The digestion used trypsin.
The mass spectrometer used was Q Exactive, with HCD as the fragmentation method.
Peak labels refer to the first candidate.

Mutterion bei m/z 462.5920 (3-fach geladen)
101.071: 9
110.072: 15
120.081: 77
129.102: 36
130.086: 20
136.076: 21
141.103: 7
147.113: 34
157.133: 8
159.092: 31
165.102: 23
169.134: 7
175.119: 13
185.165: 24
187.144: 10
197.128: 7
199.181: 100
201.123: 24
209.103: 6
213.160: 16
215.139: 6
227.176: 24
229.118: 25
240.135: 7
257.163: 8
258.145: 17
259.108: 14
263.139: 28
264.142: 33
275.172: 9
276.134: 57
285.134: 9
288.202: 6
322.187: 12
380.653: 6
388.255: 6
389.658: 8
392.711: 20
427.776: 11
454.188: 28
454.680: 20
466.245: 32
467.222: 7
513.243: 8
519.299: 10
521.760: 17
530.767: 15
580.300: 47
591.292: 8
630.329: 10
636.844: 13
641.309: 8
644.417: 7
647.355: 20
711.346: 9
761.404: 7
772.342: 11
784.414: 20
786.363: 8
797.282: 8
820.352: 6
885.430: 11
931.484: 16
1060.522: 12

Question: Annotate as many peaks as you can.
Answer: 147.113 (y1+), 275.172 (y2+), 388.255 (y3+), 519.299 (y4+), 647.355 (y5+), 784.414 (y6+), 392.711 (y6++), 931.484 (y7+), 466.245 (y7++), 1060.522 (y8+), 530.767 (y8++), 580.300 (y9++), 636.844 (y10++), 227.176 (b2+), 129.102 (y1-H2O+), 130.086 (y1-NH3+), 257.163 (y2-H2O+), 258.145 (y2-NH3+), 630.329 (y5-NH3+), 521.760 (y8-H2O++), 199.181 (a2+), 185.165 (internal-IV-CO), 201.123 (internal-VE-CO), 213.160 (internal-IV), 229.118 (internal-VE), 285.134 (internal-FH), 513.243 (internal-VEFH), 101.071 (Q immonium), 110.072 (H immonium), 120.081 (F immonium)

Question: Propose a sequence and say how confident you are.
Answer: IIVEFHQMLQK
Certainty: 0.99

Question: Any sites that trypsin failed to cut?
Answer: Count: 0.

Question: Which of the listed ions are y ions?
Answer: y1, y2, y3, y4, y5, y6, y7, y8, y9 and y10.

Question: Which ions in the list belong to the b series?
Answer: b2.